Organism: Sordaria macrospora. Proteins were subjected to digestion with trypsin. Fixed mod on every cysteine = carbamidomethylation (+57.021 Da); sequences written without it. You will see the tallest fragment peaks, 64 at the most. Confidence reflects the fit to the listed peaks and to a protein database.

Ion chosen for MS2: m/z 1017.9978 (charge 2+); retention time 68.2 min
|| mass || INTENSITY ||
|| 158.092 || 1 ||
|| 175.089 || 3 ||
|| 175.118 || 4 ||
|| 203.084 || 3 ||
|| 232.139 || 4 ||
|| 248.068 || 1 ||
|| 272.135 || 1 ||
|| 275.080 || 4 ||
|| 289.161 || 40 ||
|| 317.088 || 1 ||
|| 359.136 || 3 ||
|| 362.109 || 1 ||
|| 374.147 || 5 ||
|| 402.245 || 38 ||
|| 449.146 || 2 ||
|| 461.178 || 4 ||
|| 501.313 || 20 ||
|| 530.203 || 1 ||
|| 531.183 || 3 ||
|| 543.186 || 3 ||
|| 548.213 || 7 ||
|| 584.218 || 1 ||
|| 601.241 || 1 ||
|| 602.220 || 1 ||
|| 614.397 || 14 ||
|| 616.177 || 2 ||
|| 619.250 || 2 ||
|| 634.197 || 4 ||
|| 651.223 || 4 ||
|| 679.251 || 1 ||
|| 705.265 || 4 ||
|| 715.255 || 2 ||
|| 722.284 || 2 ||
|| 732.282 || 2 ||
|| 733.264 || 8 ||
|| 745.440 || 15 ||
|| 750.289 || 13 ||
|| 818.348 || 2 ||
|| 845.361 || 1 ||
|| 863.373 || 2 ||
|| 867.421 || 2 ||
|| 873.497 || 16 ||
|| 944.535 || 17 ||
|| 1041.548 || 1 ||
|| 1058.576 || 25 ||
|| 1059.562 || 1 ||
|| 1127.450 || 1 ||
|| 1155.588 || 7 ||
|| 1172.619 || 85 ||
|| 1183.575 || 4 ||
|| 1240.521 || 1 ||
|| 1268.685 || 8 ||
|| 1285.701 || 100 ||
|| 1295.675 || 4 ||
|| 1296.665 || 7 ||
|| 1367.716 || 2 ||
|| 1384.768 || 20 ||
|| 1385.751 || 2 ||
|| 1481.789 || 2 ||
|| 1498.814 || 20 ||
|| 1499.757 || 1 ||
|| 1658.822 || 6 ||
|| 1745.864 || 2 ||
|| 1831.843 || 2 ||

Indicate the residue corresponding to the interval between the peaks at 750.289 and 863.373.
Observed difference: 113.084. Matching residue: leucine or isoleucine (L/I). Residue mass: 113.084.

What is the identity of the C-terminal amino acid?
Arginine, symbol R.

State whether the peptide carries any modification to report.
No, none to report.

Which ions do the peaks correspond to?
1285.701 y12
1172.619 y11
289.161 y3
402.245 y4
1058.576 y10
501.313 y5
1498.814 y14
1384.768 y13
944.535 y9
873.497 y8
745.440 y7
614.397 y6
750.289 b7
1268.685 y12-NH3
733.264 b7-NH3
1155.588 y11-NH3
374.147 internal CNV
651.223 b6
175.118 y1
461.178 internal SCNV
275.080 internal CN
232.139 y2
634.197 b6-NH3
359.136 b4-H2O
203.084 b2
175.089 a2
732.282 b7-H2O
1745.864 y16
863.373 b8
1481.789 y14-NH3
449.146 internal SSCN
272.135 y3-NH3
845.361 b8-H2O
1041.548 y10-NH3
158.092 y1-NH3
248.068 internal SC

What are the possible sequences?
1. AMSSCNVINNAQMLVIGGR	confident

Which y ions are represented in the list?
y1, y2, y3, y4, y5, y6, y7, y8, y9, y10, y11, y12, y13, y14 and y16.